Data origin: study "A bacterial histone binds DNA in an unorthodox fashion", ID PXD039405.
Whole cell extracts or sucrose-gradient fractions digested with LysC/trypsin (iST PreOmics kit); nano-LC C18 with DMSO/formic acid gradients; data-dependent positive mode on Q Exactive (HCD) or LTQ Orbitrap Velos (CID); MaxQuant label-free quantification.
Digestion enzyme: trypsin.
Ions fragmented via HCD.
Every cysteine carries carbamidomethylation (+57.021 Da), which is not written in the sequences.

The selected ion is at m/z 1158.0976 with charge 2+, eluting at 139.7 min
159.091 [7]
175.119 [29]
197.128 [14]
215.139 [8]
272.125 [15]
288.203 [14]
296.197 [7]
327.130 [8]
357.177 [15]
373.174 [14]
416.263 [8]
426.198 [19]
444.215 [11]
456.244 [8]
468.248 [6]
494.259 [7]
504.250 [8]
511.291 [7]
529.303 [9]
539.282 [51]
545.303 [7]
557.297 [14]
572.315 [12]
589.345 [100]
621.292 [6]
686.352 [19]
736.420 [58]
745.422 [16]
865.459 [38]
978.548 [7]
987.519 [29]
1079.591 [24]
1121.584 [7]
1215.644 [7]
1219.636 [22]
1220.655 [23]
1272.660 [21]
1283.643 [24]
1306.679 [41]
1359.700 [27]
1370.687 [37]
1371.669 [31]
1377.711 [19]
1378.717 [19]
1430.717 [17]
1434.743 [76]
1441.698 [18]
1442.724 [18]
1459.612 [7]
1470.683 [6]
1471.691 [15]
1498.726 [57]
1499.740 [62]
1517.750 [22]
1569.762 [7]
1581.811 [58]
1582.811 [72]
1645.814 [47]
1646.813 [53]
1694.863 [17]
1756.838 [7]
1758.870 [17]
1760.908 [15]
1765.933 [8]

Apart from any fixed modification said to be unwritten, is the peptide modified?
Yes. The peptide carries the following: oxidation on M13.

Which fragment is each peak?
175.119 is y1 +R, 288.203 is y2 +L, 589.345 is y5 +PGF, 736.420 is y6 +F, 865.459 is y7 +E, 978.548 is y8 +I, 1079.591 is y9 +T, 1283.643 is y11 +GM(ox), 1370.687 is y12 +S, 1441.698 is y13 +A, 1498.726 is y14 +G, 1645.814 is y15 +F, 1758.870 is y16 +L, 215.139 is b2 +IT, 557.297 is b6, 572.315 is y5-NH3, 1306.679 is y12-CH4SO, 1377.711 is y13-CH4SO, 1434.743 is y14-CH4SO, 1581.811 is y15-CH4SO, 1765.933 is y17-CH4SO, 197.128 is b2-H2O, 296.197 is b3-H2O, 468.248 is b5-H2O, 539.282 is b6-H2O, 529.303 is a6, 272.125 is int. VGD, 357.177 is int. GDAL, 373.174 is int. TVGD, 1378.717 is y13-CH4SO isotope, 1499.740 is y14 isotope, 1582.811 is y15-CH4SO isotope, 1646.813 is y15 isotope

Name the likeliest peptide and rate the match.
ITVGDALFGASGM(ox)TIEFPGFLR (confidence 90%)

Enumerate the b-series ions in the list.
b2 and b6.